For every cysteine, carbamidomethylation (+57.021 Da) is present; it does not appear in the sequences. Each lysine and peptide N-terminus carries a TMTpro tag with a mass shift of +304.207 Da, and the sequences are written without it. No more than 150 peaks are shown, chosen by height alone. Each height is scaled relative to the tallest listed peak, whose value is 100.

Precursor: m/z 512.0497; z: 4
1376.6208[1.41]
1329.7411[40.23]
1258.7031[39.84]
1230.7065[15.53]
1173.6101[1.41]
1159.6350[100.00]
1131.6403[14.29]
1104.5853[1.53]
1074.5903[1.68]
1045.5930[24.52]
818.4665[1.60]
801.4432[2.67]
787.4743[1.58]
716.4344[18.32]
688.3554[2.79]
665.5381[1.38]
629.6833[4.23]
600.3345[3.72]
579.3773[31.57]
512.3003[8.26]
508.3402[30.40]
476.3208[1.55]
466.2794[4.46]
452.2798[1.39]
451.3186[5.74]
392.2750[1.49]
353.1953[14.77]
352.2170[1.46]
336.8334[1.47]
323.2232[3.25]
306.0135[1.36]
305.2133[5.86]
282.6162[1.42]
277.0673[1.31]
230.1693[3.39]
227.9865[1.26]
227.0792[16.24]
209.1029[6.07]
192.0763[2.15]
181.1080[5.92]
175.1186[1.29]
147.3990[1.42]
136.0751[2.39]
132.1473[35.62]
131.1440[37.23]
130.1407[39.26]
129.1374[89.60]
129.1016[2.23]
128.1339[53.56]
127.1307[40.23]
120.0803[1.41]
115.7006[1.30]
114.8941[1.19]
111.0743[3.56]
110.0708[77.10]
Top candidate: REDLLNNVAHAGK (very strong)
Modified residues: only the fixed ones; Formula: C76[13C]14H151N23[15N]4O26; Calculated monoisotopic mass: 2044.1675 Da; Precursor error: +1.1 ppm; Intensity explained: 91%; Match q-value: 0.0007; Precursor neutral mass: 2044.170 Da
Peak identities:
* 110.0708 = immonium H
* 111.0743 = immonium H iso1
* 127.1307 = reporter ion
* 128.1339 = reporter ion
* 129.1374 = reporter ion
* 130.1407 = reporter ion
* 131.1440 = reporter ion
* 132.1473 = reporter ion
* 181.1080 = int. AH-CO
* 209.1029 = int. AH
* 305.2133 = intact tag
* 353.1953 = b3++
* 451.3186 = y1+
* 466.2794 = b5++
* 508.3402 = y2+
* 579.3773 = y3+
* 688.3554 = b3-NH3+
* 716.4344 = y4+
* 787.4743 = y5+
* 801.4432 = b4-NH3+
* 818.4665 = b4+
* 1045.5930 = b6+
* 1131.6403 = a7+
* 1159.6350 = b7+
* 1230.7065 = a8+
* 1258.7031 = b8+
* 1329.7411 = b9+

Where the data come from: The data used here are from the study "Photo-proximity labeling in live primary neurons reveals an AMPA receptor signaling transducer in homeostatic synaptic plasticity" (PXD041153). Organism of origin: Rattus norvegicus. Experimental condition: material: primary neurons. Proteolytic enzyme: trypsin. Instrument: Orbitrap Exploris 480. Peaks come from MaxQuant's processed lists, in which most multiply charged fragments are given as 1+.